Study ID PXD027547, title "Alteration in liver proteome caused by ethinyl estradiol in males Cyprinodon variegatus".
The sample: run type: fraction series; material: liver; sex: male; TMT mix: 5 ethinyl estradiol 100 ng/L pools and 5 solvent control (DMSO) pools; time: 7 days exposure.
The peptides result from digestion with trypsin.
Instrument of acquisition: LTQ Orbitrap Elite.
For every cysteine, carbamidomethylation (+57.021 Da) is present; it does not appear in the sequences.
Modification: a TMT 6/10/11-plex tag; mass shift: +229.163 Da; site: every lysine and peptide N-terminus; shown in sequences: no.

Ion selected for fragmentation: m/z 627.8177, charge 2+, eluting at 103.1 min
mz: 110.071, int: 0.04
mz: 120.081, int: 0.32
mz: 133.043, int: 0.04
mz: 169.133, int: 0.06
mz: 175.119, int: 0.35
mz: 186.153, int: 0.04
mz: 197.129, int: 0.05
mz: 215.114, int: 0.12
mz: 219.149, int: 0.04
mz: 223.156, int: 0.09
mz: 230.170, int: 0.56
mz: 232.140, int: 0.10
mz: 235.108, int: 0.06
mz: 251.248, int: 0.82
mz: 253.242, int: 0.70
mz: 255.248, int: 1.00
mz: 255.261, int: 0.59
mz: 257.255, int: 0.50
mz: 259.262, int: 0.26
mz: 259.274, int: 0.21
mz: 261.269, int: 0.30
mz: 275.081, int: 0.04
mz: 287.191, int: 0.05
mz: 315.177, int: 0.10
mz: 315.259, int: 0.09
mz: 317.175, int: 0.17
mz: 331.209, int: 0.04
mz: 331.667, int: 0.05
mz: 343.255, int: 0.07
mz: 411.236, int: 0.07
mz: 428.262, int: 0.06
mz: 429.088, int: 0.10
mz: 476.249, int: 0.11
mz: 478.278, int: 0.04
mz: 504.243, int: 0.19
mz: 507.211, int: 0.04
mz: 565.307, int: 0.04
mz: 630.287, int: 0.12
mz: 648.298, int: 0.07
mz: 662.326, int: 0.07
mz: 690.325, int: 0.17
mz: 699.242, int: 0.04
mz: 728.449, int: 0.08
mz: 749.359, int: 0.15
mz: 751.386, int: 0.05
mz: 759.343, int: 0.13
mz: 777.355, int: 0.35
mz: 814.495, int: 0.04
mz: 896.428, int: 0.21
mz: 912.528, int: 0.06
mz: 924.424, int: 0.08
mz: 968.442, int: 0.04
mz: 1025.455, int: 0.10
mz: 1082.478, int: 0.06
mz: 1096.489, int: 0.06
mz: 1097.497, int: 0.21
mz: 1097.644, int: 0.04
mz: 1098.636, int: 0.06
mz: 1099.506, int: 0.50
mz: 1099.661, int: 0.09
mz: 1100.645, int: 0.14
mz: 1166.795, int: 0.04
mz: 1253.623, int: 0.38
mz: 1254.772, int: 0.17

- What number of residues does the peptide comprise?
  Its length is 9 residues.

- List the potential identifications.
  GGCWSFVGR
Confidence in the match: 99%

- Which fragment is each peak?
  y1+	175.12
y2+	232.14
y3+	331.21
y4+	478.28
y5+	565.31
y6+	751.39
y8+	968.44
b1+	287.19
b3+	504.24
b4+	690.33
b5+	777.36
b6+	924.42
y2-NH3+	215.11
b5-H2O+	759.34
a3+	476.25
a4+	662.33
a5+	749.36
a6+	896.43
imm F	120.08
imm C(cam)	133.04
tag ion	230.17

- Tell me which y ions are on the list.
  y1, y2, y3, y4, y5, y6 and y8.

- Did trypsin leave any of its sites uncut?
  It has none.